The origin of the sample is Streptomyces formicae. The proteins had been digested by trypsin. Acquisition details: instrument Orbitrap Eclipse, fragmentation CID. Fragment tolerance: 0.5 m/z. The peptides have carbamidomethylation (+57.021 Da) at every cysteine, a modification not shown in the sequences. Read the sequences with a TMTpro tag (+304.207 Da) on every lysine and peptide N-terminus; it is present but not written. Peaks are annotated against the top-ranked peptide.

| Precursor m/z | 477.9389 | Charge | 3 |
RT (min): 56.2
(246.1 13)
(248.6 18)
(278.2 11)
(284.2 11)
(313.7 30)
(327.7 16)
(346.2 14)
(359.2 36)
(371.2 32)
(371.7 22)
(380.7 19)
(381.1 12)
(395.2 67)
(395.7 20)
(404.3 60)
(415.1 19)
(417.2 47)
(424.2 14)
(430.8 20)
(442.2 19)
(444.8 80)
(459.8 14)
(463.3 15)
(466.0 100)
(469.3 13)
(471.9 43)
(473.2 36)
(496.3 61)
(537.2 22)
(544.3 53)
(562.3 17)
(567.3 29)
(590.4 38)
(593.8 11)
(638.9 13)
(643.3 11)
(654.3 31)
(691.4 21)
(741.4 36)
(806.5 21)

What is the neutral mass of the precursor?
In daltons, 1430.795, from (m/z − 1.00728) × 3.

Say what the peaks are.
246.1 (y2) | 248.6 (y4++) | 284.2 (y5++) | 327.7 (y6++) | 359.2 (y3) | 371.2 (y7++) | 404.3 (b1) | 424.2 (b5-H2O++) | 459.8 (b6-H2O++) | 469.3 (b6++) | 471.9 (precursor-H2O+++) | 496.3 (y4) | 537.2 (b7++) | 562.3 (a2) | 567.3 (y5) | 590.4 (b2) | 593.8 (b8++) | 654.3 (y6) | 691.4 (b3) | 741.4 (y7)

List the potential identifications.
VWTSSAHLAR
Probability: 0.99
Close rivals: none close